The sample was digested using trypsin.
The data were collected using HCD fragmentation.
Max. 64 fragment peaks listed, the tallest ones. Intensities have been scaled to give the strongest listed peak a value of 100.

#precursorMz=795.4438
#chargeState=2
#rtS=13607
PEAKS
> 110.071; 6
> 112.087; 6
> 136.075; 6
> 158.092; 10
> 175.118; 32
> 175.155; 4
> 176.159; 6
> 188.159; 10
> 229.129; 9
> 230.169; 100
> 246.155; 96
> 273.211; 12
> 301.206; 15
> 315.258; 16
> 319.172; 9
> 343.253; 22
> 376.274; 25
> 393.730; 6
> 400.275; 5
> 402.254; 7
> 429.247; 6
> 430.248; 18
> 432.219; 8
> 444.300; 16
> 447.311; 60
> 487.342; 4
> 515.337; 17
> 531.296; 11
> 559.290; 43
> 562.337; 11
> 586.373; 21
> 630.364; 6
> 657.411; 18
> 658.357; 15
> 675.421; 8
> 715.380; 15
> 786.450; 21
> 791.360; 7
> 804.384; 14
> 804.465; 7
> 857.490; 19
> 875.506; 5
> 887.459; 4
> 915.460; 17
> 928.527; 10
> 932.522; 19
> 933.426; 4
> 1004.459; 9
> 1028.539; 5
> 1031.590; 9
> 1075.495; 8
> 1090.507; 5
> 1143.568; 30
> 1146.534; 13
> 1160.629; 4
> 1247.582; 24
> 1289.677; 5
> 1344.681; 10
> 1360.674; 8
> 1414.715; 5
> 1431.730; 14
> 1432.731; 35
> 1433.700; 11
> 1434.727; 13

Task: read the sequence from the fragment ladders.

At charge 2+, a precursor m/z of 795.4438 gives a neutral mass of 1588.873 Da.

y ions: C-terminus first, starting mass water plus a proton (19.018):
y1 376.274: +357.256 = K(+229.16)
y2 447.311: +71.037 = A
y3 562.337: +115.026 = D
y4 675.421: +113.084 = L/I
y5 804.465: +129.044 = E
y6 875.506: +71.041 = A
y7 932.522: +57.016 = G
y8 1031.590: +99.068 = V
y9 1160.629: +129.039 = E
y10 1289.677: +129.048 = E
MH+ minus the last y ion: 300.20 = A with the terminal +229.16

b ions read from the N-terminal end; the starting point is a proton (1.007):
b1 301.206: +300.199 = A with the terminal +229.16
b2 430.248: +129.042 = E
b3 559.290: +129.042 = E
b4 658.357: +99.067 = V
b5 715.380: +57.023 = G
b7 915.460: +200.080 = a gap that fits A + E (order open)
b8 1028.539: +113.079 = L/I
b9 1143.568: +115.029 = D
From the last b ion to the whole peptide (MH+, less water): 428.30 = a gap that fits A + K(+229.16) (order open)

Peptide: [TMT6plex]-AEEVGAELDAK[TMT6plex] | calculated mass: 1588.871 Da. The masses do not tell L from I, so that choice is not read from the ladders.

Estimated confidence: 99%
Assignments:
cleaved tag 230.169
y2 447.311
b3 559.290
b9 1143.568
y1 376.274
y6-18 857.490
y7 932.522
b2 430.248
y4-18 657.411
b7 915.460
b5 715.380
b1 301.206
b4 658.357
a1 273.211
a3 531.296
y3 562.337
y8 1031.590
y4 675.421
a2 402.254
y5 804.465
y5-18^2 393.730
y6-18^2 429.247
a4 630.364
y10 1289.677
b8 1028.539
y6 875.506
y9 1160.629
a7 887.459
Probable co-eluting peptide: [TMT6plex]-LTAAAEAATEADAR/2 at m/z 795.42, with y1 175.118, y2 246.155, y4 432.219, b2 444.300, b3 515.337, b4 586.373, b6 786.450, y8 804.384, b8 928.527, y9 933.426, y10 1004.459, y11 1075.495, y12 1146.534, y13 1247.582, b12 1344.681